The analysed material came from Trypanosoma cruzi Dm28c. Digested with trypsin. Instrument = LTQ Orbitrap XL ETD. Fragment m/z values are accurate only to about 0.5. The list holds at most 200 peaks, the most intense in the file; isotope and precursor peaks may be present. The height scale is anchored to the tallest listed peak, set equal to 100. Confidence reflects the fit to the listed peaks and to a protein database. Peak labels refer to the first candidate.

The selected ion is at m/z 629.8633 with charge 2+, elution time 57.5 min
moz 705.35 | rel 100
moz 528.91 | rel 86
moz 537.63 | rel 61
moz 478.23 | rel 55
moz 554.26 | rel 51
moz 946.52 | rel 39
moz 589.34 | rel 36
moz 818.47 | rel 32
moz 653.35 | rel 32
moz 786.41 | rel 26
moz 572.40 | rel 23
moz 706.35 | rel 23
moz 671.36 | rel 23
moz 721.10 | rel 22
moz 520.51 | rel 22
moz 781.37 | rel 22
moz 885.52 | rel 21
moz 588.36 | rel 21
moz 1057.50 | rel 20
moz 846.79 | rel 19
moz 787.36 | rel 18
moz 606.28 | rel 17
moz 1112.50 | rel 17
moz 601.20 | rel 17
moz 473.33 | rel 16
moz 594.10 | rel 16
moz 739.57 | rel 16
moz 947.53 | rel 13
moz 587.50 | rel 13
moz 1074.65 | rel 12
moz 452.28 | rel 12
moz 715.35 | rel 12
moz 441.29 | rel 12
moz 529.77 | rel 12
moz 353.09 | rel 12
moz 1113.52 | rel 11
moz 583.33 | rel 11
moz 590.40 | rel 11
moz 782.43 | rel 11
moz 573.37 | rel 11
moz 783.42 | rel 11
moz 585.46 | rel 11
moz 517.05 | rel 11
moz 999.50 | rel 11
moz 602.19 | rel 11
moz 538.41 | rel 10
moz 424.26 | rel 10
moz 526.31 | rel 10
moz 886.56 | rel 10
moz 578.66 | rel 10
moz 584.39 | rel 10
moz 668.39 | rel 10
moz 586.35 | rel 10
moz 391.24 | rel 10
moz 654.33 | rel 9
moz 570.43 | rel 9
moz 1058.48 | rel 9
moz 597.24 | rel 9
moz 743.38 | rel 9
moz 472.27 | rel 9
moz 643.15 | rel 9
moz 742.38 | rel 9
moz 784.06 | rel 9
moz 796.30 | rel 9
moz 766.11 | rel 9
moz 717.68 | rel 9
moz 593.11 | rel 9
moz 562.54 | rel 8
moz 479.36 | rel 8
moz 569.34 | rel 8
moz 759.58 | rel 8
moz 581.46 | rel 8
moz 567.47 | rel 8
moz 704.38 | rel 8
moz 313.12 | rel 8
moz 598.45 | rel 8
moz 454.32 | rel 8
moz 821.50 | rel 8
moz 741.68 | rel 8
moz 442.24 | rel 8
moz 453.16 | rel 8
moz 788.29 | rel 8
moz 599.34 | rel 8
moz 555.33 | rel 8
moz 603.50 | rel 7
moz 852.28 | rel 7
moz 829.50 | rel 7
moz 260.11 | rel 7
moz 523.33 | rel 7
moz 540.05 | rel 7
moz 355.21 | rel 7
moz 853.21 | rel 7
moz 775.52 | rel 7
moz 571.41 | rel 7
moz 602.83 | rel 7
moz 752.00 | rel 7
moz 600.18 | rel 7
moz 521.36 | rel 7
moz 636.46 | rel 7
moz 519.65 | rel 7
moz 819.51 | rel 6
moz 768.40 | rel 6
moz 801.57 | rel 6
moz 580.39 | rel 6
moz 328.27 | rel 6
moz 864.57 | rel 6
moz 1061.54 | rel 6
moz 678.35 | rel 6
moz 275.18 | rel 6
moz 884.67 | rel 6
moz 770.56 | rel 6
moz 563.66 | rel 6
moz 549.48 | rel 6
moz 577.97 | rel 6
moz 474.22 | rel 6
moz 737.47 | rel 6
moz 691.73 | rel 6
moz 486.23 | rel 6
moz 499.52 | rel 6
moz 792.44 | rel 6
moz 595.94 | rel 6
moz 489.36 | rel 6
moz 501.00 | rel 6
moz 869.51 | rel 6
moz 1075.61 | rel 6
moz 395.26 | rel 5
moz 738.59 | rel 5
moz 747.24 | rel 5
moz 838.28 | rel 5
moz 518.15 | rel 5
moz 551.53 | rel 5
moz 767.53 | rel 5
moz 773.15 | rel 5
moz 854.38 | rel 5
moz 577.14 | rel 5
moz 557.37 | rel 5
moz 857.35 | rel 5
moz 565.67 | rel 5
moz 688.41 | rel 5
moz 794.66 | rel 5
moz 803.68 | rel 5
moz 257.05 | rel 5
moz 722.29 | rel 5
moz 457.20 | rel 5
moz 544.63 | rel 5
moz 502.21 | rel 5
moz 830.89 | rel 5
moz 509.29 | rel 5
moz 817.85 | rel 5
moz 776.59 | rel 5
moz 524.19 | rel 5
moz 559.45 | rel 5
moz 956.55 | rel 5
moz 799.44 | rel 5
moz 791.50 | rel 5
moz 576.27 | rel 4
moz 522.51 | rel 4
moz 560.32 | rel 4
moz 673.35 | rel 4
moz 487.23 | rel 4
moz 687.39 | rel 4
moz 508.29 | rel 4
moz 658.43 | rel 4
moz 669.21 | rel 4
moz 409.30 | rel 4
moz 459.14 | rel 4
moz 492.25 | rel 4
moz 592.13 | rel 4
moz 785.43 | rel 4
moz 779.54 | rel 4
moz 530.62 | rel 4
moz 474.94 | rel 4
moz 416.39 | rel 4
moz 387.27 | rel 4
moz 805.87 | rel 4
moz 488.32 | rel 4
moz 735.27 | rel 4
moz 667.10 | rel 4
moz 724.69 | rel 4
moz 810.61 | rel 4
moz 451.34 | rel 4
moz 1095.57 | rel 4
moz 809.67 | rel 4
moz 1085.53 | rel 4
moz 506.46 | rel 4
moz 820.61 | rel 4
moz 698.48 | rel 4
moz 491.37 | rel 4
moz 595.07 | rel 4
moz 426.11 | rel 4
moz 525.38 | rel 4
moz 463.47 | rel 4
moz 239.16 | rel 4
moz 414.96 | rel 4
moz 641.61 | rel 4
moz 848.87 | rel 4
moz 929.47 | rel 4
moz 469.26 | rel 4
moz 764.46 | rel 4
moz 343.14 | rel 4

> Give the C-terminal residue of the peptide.
That is lysine (K).

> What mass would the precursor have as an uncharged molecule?
Take the m/z, subtract 1.00728, multiply what remains by 2, and you get 1257.712 Da.

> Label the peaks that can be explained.
y2 = 260.11, b3 = 313.12, y3 = 391.24, b4-NH3 = 424.26, b4 = 441.29, y4 = 478.23, y4 isotope = 479.36, y9-H2O++ = 528.91, y9++ = 537.63, b5 = 554.26, b5 isotope = 555.33, y5 = 606.28, b6 = 653.35, b6 isotope = 654.33, y6-H2O = 687.39, y6 = 705.35, y6 isotope = 706.35, b7 = 781.37, b7 isotope = 782.43, y7 = 818.47, y7 isotope = 819.51, y8 = 946.52, y8 isotope = 947.53, b9 = 999.50, y9-NH3 = 1057.50, y9-NH3 isotope = 1058.48, y9 = 1074.65, y9 isotope = 1075.61, b10-NH3 = 1095.57, b10 = 1112.50, b10 isotope = 1113.52

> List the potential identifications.
1. AIQQLVQSMIK 0.99

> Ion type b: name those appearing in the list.
b3, b4, b5, b6, b7, b9 and b10.

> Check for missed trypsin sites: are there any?
None present.

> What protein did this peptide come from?
CCR4-NOT transcription complex subunit 11 (TCDM_10708, V5BBD7), residues 47 to 57.